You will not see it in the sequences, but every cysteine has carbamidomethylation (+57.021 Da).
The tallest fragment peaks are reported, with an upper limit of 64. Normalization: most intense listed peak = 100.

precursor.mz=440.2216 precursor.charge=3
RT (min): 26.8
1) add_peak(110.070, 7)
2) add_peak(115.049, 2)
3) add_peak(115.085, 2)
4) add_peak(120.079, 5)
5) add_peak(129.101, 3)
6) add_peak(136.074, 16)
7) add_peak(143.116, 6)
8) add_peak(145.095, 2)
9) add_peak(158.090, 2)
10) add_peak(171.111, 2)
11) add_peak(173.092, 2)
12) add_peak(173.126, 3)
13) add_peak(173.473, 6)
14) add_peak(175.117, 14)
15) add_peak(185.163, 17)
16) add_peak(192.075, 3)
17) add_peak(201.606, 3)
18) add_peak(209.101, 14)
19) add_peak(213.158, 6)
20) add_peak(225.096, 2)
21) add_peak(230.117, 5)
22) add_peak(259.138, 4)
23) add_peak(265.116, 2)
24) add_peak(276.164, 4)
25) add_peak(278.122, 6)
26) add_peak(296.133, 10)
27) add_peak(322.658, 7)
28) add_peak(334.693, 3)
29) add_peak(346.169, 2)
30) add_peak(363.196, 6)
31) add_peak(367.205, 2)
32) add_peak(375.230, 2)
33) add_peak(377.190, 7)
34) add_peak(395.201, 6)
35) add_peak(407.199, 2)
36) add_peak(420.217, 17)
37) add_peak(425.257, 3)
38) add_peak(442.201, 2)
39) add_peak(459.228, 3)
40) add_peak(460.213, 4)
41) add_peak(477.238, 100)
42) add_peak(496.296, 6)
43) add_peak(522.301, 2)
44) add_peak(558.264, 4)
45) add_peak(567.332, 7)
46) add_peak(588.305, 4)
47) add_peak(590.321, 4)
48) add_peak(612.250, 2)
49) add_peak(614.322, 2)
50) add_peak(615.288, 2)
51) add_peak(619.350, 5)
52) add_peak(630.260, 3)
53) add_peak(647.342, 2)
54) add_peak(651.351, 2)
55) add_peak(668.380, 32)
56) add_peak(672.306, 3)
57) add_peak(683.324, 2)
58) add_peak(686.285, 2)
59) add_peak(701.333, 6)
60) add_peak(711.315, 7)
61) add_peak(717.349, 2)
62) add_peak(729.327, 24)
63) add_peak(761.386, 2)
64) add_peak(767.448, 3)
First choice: AHSVYGGGLGGSTR (99%)
Modified residues: none
Error: +0.3 ppm
Explained intensity: 68%
Precursor neutral mass: 1317.643 Da
Order taken from the database: A1-H2
Fragment assignments: 110.07 is imm(H), 115.05 is int GG, 136.07 is imm(Y), 143.12 is int GL-CO, 158.09 is y1-NH3, 171.11 is int GL, 175.12 is y1, 201.61 is y4-H2O 2+, 209.10 is b2, 225.10 is int HS, 230.12 is y5-H2O 2+, 259.14 is y2-NH3, 276.16 is y2, 278.12 is b3-H2O, 296.13 is b3, 346.17 is y3-NH3, 363.20 is y3, 367.21 is a4, 377.19 is b4-H2O, 395.20 is b4, 420.22 is y4, 459.23 is y5-H2O, 460.21 is y5-NH3, 477.24 is y5, 558.26 is b5, 590.32 is y6, 615.29 is b6, 647.34 is y7, 672.31 is b7, 701.33 is a8, 711.32 is b8-H2O, 729.33 is b8, 761.39 is y9

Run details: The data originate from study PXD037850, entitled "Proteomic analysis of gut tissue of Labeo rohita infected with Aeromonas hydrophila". The biological material was derived from Labeo rohita. Proteomic comparison of intestine tissue of Labeo rohita (rohu) infected with Aeromonas hydrophila versus PBS-injected controls, sampled 48 hours after challenge. Label-free discovery proteomics on four pooled samples per group, with targeted SRM validation. Sample conditions: material: intestine tissue; treatment: vehicle (PBS injection); time: 48 hours post infection. The peptides come from proteins digested with trypsin. Instrument = Orbitrap Fusion; fragmentation = HCD.